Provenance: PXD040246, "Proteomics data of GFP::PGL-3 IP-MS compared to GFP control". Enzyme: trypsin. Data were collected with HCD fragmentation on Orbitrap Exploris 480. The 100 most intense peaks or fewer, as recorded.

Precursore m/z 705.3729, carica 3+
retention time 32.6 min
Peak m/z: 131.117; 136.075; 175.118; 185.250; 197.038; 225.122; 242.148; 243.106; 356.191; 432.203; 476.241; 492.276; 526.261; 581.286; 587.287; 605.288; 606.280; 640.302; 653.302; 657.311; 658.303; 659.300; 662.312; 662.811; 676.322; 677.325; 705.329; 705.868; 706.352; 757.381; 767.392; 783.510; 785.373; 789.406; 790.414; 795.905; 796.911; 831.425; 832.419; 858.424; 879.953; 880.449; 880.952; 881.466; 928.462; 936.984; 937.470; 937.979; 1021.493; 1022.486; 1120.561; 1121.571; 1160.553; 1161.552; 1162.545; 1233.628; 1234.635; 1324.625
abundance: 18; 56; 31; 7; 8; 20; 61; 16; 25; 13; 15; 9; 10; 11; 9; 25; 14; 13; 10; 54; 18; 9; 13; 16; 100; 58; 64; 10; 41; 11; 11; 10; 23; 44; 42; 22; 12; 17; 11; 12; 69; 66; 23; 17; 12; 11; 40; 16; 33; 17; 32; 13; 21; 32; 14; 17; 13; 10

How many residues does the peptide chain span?
Peptide length = 20 residues.

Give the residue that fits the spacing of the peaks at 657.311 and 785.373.
Peak-to-peak difference 128.062; matches glutamine (Q), residue mass 128.059.

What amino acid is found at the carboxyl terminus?
Arginine, i.e. R.

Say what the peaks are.
175.118 → y1
225.122 → b2-NH3
242.148 → b2
243.106 → internal-QN
356.191 → b3
432.203 → y3
526.261 → internal-PAGSNV
657.311 → y6
767.392 → y14++
785.373 → y7
795.905 → y15++
831.425 → y16++
879.953 → y17++
880.449 → y17++ 13C
880.952 → y17++ 13C2
881.466 → b18-H2O++
928.462 → y18-NH3++
936.984 → y18++
1021.493 → y9
1120.561 → y10
1121.571 → y10 13C
1233.628 → y11
1234.635 → y11 13C

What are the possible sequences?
{"IQNPAGSNVIVHVQPGAPC[Carbamidomethyl]R": "90%"}

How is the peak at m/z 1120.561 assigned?
m/z 1120.561 is y10: the last 10 residues (VHVQPGAPCR), charge 1+.

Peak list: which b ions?
b2 and b3.

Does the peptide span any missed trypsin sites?
None were missed.

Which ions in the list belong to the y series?
y1, y3, y6, y7, y9, y10, y11, y14, y15, y16, y17 and y18.